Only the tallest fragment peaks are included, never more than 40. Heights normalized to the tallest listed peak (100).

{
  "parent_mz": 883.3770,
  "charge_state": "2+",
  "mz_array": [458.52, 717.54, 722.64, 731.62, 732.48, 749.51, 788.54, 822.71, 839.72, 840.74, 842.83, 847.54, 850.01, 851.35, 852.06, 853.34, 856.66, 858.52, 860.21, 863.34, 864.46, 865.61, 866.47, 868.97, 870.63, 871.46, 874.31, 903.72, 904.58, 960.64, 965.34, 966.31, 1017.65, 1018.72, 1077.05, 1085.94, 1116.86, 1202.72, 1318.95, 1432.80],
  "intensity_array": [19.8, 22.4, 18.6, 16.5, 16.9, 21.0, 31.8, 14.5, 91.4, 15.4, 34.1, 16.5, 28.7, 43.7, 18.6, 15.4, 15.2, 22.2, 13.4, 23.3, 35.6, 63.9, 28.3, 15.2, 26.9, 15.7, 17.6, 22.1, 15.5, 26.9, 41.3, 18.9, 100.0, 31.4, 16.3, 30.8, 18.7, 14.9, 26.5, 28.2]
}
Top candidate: M[Oxidation]WNSDVGGDGGAEGIER
Estimated confidence: 99%
Error: +1.2 ppm
Residues the ladder does not order: M1-W2, N3-V6, G11-R17
Fragment annotation:
m/z 731.62: y7
m/z 788.54: y8
m/z 903.72: y9
m/z 960.64: y10
m/z 1017.65: y11
m/z 1432.80: y15
m/z 749.51: b6
m/z 732.48: b6-NH3
m/z 904.58: y9 13C
m/z 1018.72: y11 13C

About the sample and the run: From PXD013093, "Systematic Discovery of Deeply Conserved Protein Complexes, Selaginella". The sample was sourced from Selaginella moellendorffii. The protease here was trypsin. MS used: Orbitrap Fusion Lumos. Fragment masses are of low resolution, good to about 0.5 m/z.